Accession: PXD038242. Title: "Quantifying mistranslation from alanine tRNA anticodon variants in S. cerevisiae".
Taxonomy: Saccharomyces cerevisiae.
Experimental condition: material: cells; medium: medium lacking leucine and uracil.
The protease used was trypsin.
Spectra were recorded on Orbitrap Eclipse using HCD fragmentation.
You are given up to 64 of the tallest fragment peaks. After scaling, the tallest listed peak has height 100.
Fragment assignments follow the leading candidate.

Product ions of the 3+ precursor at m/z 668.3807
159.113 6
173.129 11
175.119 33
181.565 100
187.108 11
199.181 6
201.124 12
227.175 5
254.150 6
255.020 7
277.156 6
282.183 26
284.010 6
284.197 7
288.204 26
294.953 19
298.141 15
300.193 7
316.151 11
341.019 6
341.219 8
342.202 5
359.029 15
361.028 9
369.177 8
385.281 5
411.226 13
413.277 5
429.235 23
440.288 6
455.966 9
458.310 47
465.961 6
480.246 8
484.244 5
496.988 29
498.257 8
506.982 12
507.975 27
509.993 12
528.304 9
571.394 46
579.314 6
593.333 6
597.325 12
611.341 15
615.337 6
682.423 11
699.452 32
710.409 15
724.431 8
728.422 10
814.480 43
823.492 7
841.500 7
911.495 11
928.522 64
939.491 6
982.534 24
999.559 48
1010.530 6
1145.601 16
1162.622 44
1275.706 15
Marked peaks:
928.522 y7
999.559 y8
458.310 y3
571.394 y4
1162.622 y9
814.480 y6
175.119 y1
699.452 y5
288.204 y2
282.183 b3-H2O
982.534 y8-NH3
429.235 int. SIID
1145.601 y9-NH3
298.141 int. IDS-H2O
1275.706 y10
710.409 b7-H2O
201.124 int. SI
597.325 b6-H2O
316.151 int. IDS
911.495 y7-NH3
173.129 int. SI-CO
187.108 b2
682.423 y5-NH3
728.422 b7
528.304 b5
841.500 b8
823.492 b8-H2O
300.193 b3
284.197 int. LK[Acetyl]
277.156 int. LY
615.337 b6
159.113 a2
199.181 int. II-CO
413.277 b4
227.175 int. II
342.202 int. IID
385.281 a4
Top candidate: VSIIDSILYANDQLK[Acetyl]IR
ID confidence: 0.99
Next best: n/a
Formula: C90H151N23O28 | Theoretical neutral mass: 2002.1099 Da | Intensity explained: 65% | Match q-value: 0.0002 | Protein's organism: Saccharomyces cerevisiae | Order not fixed by the main ion series: V1-S2